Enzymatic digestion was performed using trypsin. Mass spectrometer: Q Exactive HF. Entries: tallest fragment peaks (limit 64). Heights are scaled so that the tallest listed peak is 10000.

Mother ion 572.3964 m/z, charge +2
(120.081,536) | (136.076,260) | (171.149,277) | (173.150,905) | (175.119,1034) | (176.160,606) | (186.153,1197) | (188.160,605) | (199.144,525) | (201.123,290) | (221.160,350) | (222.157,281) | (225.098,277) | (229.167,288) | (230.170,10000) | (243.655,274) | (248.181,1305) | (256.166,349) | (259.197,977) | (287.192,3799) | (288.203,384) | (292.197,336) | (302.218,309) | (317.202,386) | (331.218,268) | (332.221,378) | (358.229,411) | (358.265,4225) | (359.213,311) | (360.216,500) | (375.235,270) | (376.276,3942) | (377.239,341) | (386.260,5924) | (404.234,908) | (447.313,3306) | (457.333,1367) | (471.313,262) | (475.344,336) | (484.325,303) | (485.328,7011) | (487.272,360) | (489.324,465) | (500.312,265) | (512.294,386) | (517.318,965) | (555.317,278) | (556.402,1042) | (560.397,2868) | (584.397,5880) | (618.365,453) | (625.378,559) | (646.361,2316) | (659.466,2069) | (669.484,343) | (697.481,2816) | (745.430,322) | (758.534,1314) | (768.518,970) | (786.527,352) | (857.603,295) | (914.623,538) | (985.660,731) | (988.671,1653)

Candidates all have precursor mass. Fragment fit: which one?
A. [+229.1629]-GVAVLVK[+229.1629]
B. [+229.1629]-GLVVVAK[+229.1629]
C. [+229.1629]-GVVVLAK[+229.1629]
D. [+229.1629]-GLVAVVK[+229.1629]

Option: C; peptide: [+229.1629]-GVVVLAK[+229.1629]. Matches among the b and y ions: 7 for A, 6 for B, 12 for C and 5 for D.

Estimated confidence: 99%
Peak assignments:
171.149	int VV-CO
199.144	int VV
230.170	whole tag
259.197	a1
287.192	b1
358.265	a2
376.276	y1
386.260	b2
447.313	y2
457.333	a3
485.328	b3
556.402	a4
560.397	y3
584.397	b4
659.466	y4
669.484	a5
697.481	b5
758.534	y5
768.518	b6
857.603	y6